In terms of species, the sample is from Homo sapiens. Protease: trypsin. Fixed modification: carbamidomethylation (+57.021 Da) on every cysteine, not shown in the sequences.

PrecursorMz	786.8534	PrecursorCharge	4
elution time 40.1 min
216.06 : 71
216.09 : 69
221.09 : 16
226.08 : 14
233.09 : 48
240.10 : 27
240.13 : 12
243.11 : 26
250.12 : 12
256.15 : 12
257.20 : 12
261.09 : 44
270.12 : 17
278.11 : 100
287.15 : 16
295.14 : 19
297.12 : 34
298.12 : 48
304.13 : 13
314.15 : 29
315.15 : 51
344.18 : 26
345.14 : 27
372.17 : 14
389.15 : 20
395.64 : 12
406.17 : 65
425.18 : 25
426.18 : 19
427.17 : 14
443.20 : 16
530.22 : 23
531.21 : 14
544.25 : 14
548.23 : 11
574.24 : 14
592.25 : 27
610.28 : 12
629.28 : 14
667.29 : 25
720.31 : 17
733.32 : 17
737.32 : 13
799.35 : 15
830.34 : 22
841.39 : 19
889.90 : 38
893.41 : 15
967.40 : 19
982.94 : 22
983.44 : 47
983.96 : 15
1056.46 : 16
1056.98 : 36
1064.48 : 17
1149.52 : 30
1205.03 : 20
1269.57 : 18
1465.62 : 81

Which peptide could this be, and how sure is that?
* YNQWQQGQFWGQKPWSQHYHQGYY: firm

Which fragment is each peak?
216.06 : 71 unknown
216.09 : 69 unknown
221.09 : 16 unknown
226.08 : 14 unknown
233.09 : 48 unknown
240.10 : 27 unknown
240.13 : 12 unknown
243.11 : 26 unknown
250.12 : 12 a2
256.15 : 12 unknown
257.20 : 12 unknown
261.09 : 44 b2-NH3
270.12 : 17 unknown
278.11 : 100 b2
287.15 : 16 unknown
295.14 : 19 unknown
297.12 : 34 unknown
298.12 : 48 unknown
304.13 : 13 unknown
314.15 : 29 int QQG
315.15 : 51 unknown
344.18 : 26 unknown
345.14 : 27 y2
372.17 : 14 unknown
389.15 : 20 b3-NH3
395.64 : 12 unknown
406.17 : 65 b3
425.18 : 25 unknown
426.18 : 19 unknown
427.17 : 14 unknown
443.20 : 16 int QWQ
530.22 : 23 unknown
531.21 : 14 unknown
544.25 : 14 unknown
548.23 : 11 y8^2+
574.24 : 14 b4-H2O
592.25 : 27 b4
610.28 : 12 unknown
629.28 : 14 unknown
667.29 : 25 y5
720.31 : 17 b5
733.32 : 17 y11^2+
737.32 : 13 unknown
799.35 : 15 int PWSQHY
830.34 : 22 y6
841.39 : 19 unknown
889.90 : 38 y14^2+
893.41 : 15 unknown
967.40 : 19 y7
982.94 : 22 y15^2+
983.44 : 47 y15^2+ 13C
983.96 : 15 unknown
1056.46 : 16 unknown
1056.98 : 36 unknown
1064.48 : 17 unknown
1149.52 : 30 b18-NH3^2+
1205.03 : 20 unknown
1269.57 : 18 unknown
1465.62 : 81 y11

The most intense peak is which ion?
The identity of the m/z 278.11 peak is b2: the first 2 residues (YN), charge 1+.

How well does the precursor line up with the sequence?
The error is -0.2 ppm relative to the theoretical m/z of 786.8536.

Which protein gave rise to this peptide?
Heterogeneous nuclear ribonucleoprotein U (HNRNPU, Q00839), residues 802 to 825.